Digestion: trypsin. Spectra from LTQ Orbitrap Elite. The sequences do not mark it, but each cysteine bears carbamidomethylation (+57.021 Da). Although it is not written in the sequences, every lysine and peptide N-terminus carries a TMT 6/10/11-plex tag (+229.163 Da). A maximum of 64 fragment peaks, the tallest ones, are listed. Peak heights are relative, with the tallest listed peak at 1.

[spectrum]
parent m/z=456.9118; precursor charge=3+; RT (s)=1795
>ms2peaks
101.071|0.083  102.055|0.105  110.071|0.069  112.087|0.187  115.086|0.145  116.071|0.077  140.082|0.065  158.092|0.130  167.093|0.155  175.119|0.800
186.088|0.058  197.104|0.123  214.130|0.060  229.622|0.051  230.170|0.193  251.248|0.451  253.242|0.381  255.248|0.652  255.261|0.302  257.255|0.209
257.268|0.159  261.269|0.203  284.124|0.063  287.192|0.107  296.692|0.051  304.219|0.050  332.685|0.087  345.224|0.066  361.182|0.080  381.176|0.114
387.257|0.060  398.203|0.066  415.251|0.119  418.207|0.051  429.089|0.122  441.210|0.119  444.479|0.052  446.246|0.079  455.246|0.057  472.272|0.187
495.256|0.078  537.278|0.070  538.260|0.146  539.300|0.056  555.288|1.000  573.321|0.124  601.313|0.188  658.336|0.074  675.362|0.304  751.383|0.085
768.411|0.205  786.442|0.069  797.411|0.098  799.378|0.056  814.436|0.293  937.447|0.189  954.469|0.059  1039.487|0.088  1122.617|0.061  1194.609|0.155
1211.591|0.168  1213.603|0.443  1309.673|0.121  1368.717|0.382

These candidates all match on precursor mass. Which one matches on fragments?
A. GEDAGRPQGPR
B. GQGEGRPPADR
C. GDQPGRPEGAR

B

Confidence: firm, 99%
Explained peaks:
175.12 y1
361.18 y3
229.62 y4^2
555.29 y5
768.41 y7
954.47 y9
287.19 b1
415.25 b2
472.27 b3
601.31 b4
658.34 b5
814.44 b6
1194.61 b10
158.09 y1-17
441.21 y4-17
537.28 y5-18
538.26 y5-17
751.38 y7-17
937.45 y9-17
455.25 b3-17
797.41 b6-17
387.26 a2
573.32 a4
786.44 a6
1368.72 precursor
284.12 int(PAD)
381.18 int(PPAD)
101.07 imm Q
102.06 imm E
112.09 imm R-17
230.17 cleaved tag